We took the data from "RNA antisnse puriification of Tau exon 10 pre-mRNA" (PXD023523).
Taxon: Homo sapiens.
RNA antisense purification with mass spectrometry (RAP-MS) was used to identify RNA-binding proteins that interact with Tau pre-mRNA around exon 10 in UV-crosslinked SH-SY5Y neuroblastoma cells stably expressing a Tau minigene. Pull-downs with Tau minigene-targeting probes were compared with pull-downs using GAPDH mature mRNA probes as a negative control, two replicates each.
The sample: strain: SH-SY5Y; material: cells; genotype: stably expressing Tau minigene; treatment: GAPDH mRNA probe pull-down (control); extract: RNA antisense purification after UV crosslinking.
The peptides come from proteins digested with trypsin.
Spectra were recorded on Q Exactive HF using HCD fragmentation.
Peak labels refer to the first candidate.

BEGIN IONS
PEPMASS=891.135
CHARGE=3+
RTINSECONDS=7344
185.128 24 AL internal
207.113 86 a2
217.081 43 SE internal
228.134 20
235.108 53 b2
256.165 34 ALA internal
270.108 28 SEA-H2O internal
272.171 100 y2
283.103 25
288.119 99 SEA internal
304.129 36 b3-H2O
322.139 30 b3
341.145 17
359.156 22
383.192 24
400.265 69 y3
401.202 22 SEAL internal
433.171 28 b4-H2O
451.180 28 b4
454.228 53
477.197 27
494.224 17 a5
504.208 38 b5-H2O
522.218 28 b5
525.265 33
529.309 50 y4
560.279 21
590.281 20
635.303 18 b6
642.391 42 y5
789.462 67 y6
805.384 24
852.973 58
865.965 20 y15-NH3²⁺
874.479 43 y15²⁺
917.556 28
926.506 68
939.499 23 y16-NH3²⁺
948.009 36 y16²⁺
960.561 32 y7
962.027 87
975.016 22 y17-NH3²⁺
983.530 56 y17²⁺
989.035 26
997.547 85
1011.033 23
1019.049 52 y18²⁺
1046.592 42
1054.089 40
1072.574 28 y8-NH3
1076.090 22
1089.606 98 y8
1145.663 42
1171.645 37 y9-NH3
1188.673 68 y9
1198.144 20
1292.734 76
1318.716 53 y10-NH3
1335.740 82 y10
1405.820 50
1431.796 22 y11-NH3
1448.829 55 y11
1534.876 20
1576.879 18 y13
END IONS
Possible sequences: {"AYSEALAAFGNGALFVEK[Carbamyl]FIEKPR": "highly likely, 90%"}
Mods: carbamylation on K18
Formula: C124H187N31O35
Share of listed intensity explained: 63%
Protein: Pyruvate carboxylase, mitochondrial (PC, P11498)
Residues: 220-243
Species: Homo sapiens
Order not fixed by the main ion series: A1-Y2, G10-N11, G12-A13, P23-R24